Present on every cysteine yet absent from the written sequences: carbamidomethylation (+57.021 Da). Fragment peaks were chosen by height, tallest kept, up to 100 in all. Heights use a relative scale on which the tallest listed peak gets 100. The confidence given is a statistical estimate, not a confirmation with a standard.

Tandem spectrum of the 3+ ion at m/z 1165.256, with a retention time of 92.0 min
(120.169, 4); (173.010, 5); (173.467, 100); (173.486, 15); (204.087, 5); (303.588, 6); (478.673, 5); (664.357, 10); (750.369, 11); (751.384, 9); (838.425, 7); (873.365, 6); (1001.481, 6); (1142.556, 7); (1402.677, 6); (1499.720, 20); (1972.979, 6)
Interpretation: KLEEAEEEALELEGPLLTPGSGSIYSSPGLYSK (confidence 60%); anything else (confidence 40%)
Observed mass: 3492.746 Da
Annotation: y_6 664.357; y_7 751.384; y_8 838.425; y_9 1001.481; y_14 1402.677; y_15 1499.720; y_15^2+ 750.369; b_10 1142.556

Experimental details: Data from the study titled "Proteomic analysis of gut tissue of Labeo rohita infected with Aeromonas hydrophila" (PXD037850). Sample: Labeo rohita. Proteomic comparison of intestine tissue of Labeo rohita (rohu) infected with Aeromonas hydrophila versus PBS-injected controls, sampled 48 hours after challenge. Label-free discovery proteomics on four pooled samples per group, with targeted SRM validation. The protease used was trypsin. Fragmentation was carried out by HCD, with Orbitrap Fusion as the instrument.